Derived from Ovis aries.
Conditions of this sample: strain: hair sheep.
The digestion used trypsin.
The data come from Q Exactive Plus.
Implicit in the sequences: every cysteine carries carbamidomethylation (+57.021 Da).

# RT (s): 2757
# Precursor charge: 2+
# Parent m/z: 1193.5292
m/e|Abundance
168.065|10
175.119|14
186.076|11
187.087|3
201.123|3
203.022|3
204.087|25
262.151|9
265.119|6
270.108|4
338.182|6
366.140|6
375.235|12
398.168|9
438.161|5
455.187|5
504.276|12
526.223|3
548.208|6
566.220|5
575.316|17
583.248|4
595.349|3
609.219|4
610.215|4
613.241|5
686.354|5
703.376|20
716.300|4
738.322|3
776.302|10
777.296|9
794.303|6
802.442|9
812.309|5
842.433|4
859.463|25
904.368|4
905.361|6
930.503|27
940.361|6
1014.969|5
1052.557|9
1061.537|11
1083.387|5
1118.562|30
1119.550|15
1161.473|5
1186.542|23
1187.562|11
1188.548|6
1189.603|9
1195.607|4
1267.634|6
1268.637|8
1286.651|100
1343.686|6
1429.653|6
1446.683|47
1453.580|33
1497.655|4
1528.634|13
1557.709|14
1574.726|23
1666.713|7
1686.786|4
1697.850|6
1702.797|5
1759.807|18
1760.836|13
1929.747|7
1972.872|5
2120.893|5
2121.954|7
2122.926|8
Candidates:
  GGDQGPDGQQCPAGMAGVQAELSR, probability 0.98
Modifications: only the fixed ones
Calculated monoisotopic mass: 2385.0438 Da
Intensity explained: 59%
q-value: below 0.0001
Protein match: Uncharacterized protein (CT47C1, A0AC11C505)
Organism: Ovis aries
Observed mass: 2385.044 Da
Order not fixed by the main ion series: G1-Q4, G5-D7
Peak annotations: y1 175.119 | internal LS 201.123 | y2 262.151 | internal GPD 270.108 | y3 375.235 | internal DQGP 398.168 | y4 504.276 | internal PDGQQ 526.223 | y5 575.316 | b7-18 609.219 | b7-17 610.215 | y6-17 686.354 | y6 703.376 | b9-18 794.303 | y7 802.442 | b9 812.309 | y8-17 842.433 | y8 859.463 | y9 930.503 | b10 940.361 | y20^2 1014.969 | y10 1061.537 | b11-17 1083.387 | y11 1118.562 | y12 1189.603 | y13-18 1268.637 | y13 1286.651 | y14-17 1429.653 | y14 1446.683 | y15-17 1557.709 | y15 1574.726 | y16 1702.797 | y17 1759.807